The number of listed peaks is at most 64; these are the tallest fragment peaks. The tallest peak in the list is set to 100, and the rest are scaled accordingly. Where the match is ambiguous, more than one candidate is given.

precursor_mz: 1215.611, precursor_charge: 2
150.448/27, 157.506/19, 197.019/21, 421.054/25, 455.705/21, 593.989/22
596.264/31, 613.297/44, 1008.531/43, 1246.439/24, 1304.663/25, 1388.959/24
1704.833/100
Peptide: NLENAAIPDSTPAGAPSLKPDGPPT [low, 60%]; alternatively none of these [low, 40%]
Observed mass: 2429.207 Da
Labelled peaks: 1008.53: y10, 1304.66: y14, 1704.83: y18, 613.30: b6, 596.26: b6-NH3

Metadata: The digesting enzyme was trypsin. Instrument: Q Exactive, HCD.